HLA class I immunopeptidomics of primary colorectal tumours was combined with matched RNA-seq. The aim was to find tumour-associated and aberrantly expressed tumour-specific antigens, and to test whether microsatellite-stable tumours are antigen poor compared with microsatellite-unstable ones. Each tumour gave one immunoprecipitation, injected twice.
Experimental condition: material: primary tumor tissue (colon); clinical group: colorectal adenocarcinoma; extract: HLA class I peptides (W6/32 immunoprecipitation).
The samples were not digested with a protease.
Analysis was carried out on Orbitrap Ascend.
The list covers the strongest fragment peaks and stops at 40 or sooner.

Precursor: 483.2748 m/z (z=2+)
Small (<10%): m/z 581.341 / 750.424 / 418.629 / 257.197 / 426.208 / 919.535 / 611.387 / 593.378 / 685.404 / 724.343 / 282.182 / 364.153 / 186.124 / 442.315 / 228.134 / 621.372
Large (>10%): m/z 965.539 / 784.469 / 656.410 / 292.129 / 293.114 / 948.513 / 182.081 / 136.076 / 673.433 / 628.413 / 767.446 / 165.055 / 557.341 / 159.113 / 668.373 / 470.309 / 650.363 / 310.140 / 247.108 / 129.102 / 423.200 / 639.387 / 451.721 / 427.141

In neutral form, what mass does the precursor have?
Taking the proton mass 1.00728 off the m/z and then multiplying by 2 gives 964.535 Da.

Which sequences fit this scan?
KKNVSVQY, very strong, 99%

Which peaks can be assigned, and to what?
965.539 precursor+, 784.469 b7+, 656.410 b6+, 292.129 y2-H2O+, 293.114 y2-NH3+, 182.081 y1+, 136.076 immonium Y, 628.413 a6+, 767.446 b7-NH3+, 557.341 b5+, 470.309 b4+, 310.140 y2+, 639.387 b6-NH3+, 257.197 b2+, 442.315 a4+, 228.134 VQ internal

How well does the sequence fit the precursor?
Expected m/z 483.2744; deviation +0.9 ppm.

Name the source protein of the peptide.
Condensin-2 complex subunit D3 (NCAPD3, P42695), residues 102 to 109.

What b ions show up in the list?
b2, b4, b5, b6 and b7.

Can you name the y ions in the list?
y1 and y2.